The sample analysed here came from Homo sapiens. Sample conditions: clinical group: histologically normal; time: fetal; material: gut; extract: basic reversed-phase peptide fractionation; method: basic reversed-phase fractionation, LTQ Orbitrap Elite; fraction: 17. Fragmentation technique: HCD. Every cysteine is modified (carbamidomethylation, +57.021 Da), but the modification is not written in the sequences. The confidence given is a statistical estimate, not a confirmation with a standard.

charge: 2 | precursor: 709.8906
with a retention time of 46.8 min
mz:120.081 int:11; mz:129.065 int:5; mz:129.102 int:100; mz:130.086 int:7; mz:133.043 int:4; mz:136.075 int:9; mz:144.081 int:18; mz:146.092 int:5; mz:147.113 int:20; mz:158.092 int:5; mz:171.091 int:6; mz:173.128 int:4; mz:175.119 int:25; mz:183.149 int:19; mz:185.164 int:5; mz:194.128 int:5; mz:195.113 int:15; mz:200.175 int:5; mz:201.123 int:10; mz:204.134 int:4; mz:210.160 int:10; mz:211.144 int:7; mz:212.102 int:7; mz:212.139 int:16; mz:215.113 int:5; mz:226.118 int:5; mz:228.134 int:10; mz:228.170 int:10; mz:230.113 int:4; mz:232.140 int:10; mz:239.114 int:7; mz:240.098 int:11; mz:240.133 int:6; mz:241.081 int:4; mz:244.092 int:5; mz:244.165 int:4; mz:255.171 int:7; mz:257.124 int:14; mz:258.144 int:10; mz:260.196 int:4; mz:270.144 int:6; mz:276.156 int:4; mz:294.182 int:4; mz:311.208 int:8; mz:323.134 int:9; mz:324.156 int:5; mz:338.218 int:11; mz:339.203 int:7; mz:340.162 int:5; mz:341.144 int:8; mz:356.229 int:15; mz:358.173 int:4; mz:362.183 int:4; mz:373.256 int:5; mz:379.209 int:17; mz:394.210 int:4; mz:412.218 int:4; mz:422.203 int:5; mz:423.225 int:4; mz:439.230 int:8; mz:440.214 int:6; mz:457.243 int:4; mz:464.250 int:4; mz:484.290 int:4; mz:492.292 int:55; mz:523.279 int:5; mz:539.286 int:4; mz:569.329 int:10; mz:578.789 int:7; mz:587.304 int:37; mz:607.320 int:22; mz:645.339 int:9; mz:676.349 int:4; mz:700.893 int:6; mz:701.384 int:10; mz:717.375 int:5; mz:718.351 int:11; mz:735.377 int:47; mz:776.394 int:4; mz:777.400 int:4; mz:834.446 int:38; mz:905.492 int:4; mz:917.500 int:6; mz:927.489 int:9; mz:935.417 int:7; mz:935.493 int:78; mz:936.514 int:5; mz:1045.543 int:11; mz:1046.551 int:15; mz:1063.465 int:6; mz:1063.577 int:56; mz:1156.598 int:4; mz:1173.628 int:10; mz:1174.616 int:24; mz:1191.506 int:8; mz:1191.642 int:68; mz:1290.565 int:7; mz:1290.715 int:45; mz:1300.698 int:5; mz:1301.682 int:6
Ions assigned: 175.12 is y1; 232.14 is y2; 379.21 is y3; 492.29 is y4; 607.32 is y5; 735.38 is y6; 834.45 is y7; 935.49 is y8; 228.17 is b2; 356.23 is b3; 484.29 is b4; 927.49 is b8; 464.25 is b8++; 158.09 is y1-NH3; 215.11 is y2-NH3; 362.18 is y3-NH3; 718.35 is y6-NH3; 1045.54 is y9-H2O; 523.28 is y9-H2O++; 587.30 is y10-H2O++; 210.16 is b2-H2O; 211.14 is b2-NH3; 338.22 is b3-H2O; 339.20 is b3-NH3; 200.18 is a2; 701.38 is precursor-NH3++; 340.16 is internal QQT-H2O; 358.17 is internal QQT; 457.24 is internal VQQT; 120.08 is imm(F)
Best candidate: KVQQTVQDLFGR, probability 99%
Mods: none
Calculated monoisotopic mass: 1417.7678 Da
Precursor error: -0.8 ppm
Bonds covered: 10 of 11
Source protein: Stress-70 protein, mitochondrial (HSPA9, P38646)
Position in protein: 394-405
Taxon: Homo sapiens
Neutral mass: 1417.767 Da
Stretches of unproven order: K1-V2